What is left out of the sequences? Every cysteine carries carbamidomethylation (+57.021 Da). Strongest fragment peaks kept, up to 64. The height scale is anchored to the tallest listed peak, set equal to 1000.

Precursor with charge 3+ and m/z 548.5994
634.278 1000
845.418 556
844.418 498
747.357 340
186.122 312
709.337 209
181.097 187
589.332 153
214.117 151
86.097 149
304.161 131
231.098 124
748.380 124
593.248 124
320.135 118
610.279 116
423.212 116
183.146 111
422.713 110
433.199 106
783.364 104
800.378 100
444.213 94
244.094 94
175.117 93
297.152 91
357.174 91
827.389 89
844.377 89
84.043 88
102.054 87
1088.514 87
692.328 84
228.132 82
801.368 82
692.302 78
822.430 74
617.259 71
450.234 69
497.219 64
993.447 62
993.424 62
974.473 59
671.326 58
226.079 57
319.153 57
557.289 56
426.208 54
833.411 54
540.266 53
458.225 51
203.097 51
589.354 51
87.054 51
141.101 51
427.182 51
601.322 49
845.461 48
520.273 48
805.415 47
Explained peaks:
84.043 → imm. E-H2O
86.097 → imm. L/I
87.054 → a1
102.054 → imm. E
175.117 → y1
186.122 → a2
214.117 → b2
226.079 → NE-H2O internal
228.132 → LN internal
231.098 → TE internal
244.094 → NE internal
297.152 → b3-H2O
304.161 → y2
357.174 → ELN internal
422.713 → y7(2+)
423.212 → y7(2+) 13C
427.182 → b4-NH3
433.199 → y3
444.213 → b4
458.225 → TELN internal
540.266 → b5-NH3
557.289 → b5
617.259 → y5-NH3
634.278 → y5
671.326 → b6
747.357 → y6
783.364 → b7-NH3
800.378 → b7
827.389 → y7-NH3
844.418 → y7
Peptide: NVTELNEPLSNEER (0.99)
Elemental formula: C67H110N20O28
Theoretical neutral mass: 1642.7798 Da
Mass error: -2.1 ppm
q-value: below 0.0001
Organism: Homo sapiens
Neutral mass: 1642.776 Da
Order not fixed by the main ion series: N1-V2, T3-E4, S10-N11

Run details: Sample organism: Homo sapiens. Conditions of this sample: strain: 414C2 induced pluripotent stem cell line; material: cells. The protein sample was treated with trypsin for digestion. The instrument was TripleTOF 5600.